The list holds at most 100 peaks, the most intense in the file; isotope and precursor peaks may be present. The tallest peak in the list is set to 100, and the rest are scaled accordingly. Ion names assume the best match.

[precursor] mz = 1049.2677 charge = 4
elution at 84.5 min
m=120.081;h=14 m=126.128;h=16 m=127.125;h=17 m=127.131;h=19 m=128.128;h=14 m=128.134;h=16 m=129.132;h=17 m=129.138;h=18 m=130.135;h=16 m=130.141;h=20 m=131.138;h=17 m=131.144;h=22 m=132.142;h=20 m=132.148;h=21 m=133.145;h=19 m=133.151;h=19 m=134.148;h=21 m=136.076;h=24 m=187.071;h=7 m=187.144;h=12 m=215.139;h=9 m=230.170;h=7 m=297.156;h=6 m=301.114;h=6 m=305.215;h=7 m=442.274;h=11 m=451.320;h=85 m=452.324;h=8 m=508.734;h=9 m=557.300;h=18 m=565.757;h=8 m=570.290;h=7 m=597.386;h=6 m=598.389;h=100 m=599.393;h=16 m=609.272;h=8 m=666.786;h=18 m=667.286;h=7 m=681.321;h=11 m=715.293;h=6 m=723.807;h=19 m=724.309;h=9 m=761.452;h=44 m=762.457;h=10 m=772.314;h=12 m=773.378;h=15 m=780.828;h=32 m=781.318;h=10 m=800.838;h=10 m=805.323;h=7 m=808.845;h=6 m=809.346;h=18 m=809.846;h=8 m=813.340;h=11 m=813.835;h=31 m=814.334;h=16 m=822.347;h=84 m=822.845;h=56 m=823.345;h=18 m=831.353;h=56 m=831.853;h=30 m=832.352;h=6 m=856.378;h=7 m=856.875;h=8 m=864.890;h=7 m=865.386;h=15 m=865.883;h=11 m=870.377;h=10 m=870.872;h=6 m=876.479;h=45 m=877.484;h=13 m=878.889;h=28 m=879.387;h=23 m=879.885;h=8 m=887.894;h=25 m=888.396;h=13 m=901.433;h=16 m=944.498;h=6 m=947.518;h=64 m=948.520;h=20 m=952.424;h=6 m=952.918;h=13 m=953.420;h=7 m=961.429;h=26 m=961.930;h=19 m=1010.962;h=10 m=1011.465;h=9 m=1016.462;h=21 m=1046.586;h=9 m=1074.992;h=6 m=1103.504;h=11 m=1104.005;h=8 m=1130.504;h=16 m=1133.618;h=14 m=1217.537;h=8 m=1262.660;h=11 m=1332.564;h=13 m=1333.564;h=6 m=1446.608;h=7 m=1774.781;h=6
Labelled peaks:
* 451.320 = y1 +K[+304.2071]
* 598.389 = y2 +F
* 761.452 = y3 +Y
* 876.479 = y4 +D
* 947.518 = y5 +A
* 1046.586 = y6 +V
* 1133.618 = y7 +S
* 1262.660 = y8 +E
* 442.274 = b1 +[+304.2071]-H
* 557.300 = b2 +D
* 773.378 = b4 +SE
* 901.433 = b5 +Q
* 1016.462 = b6 +D
* 508.734 = b6 2+
* 1130.504 = b7 +N
* 565.757 = b7 2+
* 1217.537 = b8 +S
* 609.272 = b8 2+
* 1332.564 = b9 +D
* 666.786 = b9 2+
* 1446.608 = b10 +N
* 723.807 = b10 2+
* 780.828 = b11 2+ +N
* 831.353 = b12 2+ +T
* 1774.781 = b13 +I
* 887.894 = b13 2+
* 961.429 = b14 2+ +F
* 1010.962 = b15 2+ +V
* 1074.992 = b16 2+ +Q
* 1103.504 = b17 2+ +G
* 715.293 = b10-NH3 2+
* 772.314 = b11-NH3 2+
* 822.347 = b12-H2O 2+
* 878.889 = b13-H2O 2+
* 952.424 = b14-H2O 2+
* 952.918 = b14-NH3 2+
* 187.071 = internal-GE
* 187.144 = internal-TI-CO
* 215.139 = internal-TI
* 301.114 = internal-GEN
* 120.081 = immonium F
* 136.076 = immonium Y
* 305.215 = tag ion
* 126.128 = tag reporter
* 127.125 = tag reporter
* 127.131 = tag reporter
* 128.128 = tag reporter
* 128.134 = tag reporter
* 129.132 = tag reporter
* 129.138 = tag reporter
* 130.135 = tag reporter
* 130.141 = tag reporter
* 131.138 = tag reporter
* 131.144 = tag reporter
* 132.142 = tag reporter
* 132.148 = tag reporter
* 133.145 = tag reporter
* 133.151 = tag reporter
* 134.148 = tag reporter
* 452.324 = y1 M+1
* 599.393 = y2 M+1
* 667.286 = b9 2+ M+1
* 724.309 = b10 2+ M+1
* 762.457 = y3 M+1
* 822.845 = b12-H2O 2+ M+1
* 823.345 = b12-H2O 2+ M+2
* 831.853 = b12 2+ M+1
* 832.352 = b12 2+ M+2
* 877.484 = y4 M+1
* 879.387 = b13-H2O 2+ M+1
* 879.885 = b13-H2O 2+ M+2
* 888.396 = b13 2+ M+1
* 948.520 = y5 M+1
* 953.420 = b14-NH3 2+ M+1
* 961.930 = b14 2+ M+1
* 1011.465 = b15 2+ M+1
* 1104.005 = b17 2+ M+1
* 1333.564 = b9 M+1
Candidates:
1. [+304.2071]-HDSEQDNSDNNTIFVQGLGENVTIESVADYFK[+304.2071] 0.99
Chemical formula: C169[13C]14H279N43[15N]4O65
Calculated monoisotopic mass: 4193.0322 Da
Precursor error: +2.3 ppm
Explained intensity: 87%
Bonds covered: 24 of 31
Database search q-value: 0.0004
From protein: RNA-binding protein FUS (FUS, P35637)
Location: 275-306
Precursor neutral mass: 4193.042 Da

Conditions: Source species: Homo sapiens. Experimental condition: strain: HEC-50B; material: cells; time: 12 days culture; extract: phosphopeptides (Fe-NTA enrichment); mixed conditions: wild type and MAPK14 knockout, 2D monolayer and 3D spheroid; fraction: 2. Digested with trypsin. The fragmentation method was HCD, and the measurements were made on Orbitrap Exploris 480.